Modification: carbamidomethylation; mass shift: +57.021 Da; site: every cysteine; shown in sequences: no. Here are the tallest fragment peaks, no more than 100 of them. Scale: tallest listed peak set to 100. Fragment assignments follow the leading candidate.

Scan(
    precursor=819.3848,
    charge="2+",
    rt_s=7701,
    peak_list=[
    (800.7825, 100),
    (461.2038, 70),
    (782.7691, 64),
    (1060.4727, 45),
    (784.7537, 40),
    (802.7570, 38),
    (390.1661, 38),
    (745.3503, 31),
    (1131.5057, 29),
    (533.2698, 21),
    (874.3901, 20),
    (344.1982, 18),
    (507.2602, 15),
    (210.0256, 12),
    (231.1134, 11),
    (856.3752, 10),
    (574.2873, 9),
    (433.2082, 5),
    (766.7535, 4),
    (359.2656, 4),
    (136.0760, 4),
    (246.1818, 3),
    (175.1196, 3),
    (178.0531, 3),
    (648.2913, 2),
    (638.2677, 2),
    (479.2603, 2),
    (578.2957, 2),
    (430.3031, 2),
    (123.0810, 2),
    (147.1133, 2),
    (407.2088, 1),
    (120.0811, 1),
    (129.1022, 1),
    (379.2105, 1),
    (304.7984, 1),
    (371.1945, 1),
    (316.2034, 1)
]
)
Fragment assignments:
175.12 y1 +R
533.27 y5
648.29 y6 +D
745.35 y7 +P
874.39 y8 +E
1060.47 y9 +W
1131.51 y10 +A
231.11 b2 +[Delta:H(2)C(2)]-FG
344.20 b3 +L
507.26 b4 +Y
578.30 b5 +A
856.38 y8-H2O
316.20 a3
120.08 immonium F
136.08 immonium Y
Proposed sequence: [Delta:H(2)C(2)]-FGLYAWEPDGSVDR, probability 85%; something unlisted, probability 15%
Mods: an acetaldehyde adduct on the N-terminus | Precursor error: +1.8 ppm | Bonds covered: 9 of 13 | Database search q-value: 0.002 | Source protein: Glycoside hydrolase (CHLRE_03g171050v5, A0A2K3DX29) | Protein positions: 413-426 | Precursor neutral mass: 1636.755 Da

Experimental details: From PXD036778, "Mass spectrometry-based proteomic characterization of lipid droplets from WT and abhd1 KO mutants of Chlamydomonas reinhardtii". Derived from Chlamydomonas reinhardtii. Sample details: material: isolated lipid droplets; treatment: nitrogen starvation; genotype: wild type. Proteolysis was carried out with trypsin. Instrument: Q Exactive HF.